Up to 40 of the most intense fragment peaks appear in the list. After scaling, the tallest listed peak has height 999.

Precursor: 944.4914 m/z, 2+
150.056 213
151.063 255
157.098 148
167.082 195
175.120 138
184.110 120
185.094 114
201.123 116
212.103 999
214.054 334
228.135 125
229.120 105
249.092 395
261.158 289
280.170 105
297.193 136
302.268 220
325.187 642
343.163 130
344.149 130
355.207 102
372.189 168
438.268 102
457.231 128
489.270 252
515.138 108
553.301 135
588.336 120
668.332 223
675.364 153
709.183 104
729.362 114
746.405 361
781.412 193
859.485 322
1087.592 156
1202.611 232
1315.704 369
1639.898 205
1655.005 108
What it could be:
#1 TM(+15.99)PNILDDIIASVVENK (almost certain, 99%)
PTMs: oxidation on M2
Elemental formula: C81H138N20O29S
Precursor error: +1.2 ppm
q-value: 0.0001
Protein: Probable JmjC domain-containing histone demethylation protein 2C (JMJD1C, Q15652)
Protein positions: 2104-2120
Stretches of unproven order: T1-M2, P3-I5, D8-I9, V14-E15, N16-K17
Peak identities:
150.056 213 ?
151.063 255 ?
157.098 148 ?
167.082 195 ?
175.120 138 ?
184.110 120 ?
185.094 114 b2-CH4SO+
201.123 116 ?
212.103 999 ?
214.054 334 ?
228.135 125 ?
229.120 105 ?
249.092 395 b2+
261.158 289 y2+
280.170 105 ?
297.193 136 ?
302.268 220 ?
325.187 642 internal-PNI
343.163 130 internal-VEN
344.149 130 ?
355.207 102 ?
372.189 168 y3-H2O+
438.268 102 ?
457.231 128 internal-ILDD
489.270 252 y4+
515.138 108 ?
553.301 135 internal-PNILD
588.336 120 y5+
668.332 223 b6-H2O+
675.364 153 y6+
709.183 104 ?
729.362 114 ?
746.405 361 y7+
781.412 193 ?
859.485 322 y8+
1087.592 156 y10+
1202.611 232 y11+
1315.704 369 y12+
1639.898 205 y15+
1655.005 108 ?

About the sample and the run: Sample source (organism): Homo sapiens. Sample details: material: cells; extract: streptavidin pull-down of biotinylated proteins. Protein cleavage by trypsin. Measured on Q Exactive HF. Fragments with a clear isotope pattern were recalculated as singly charged ions.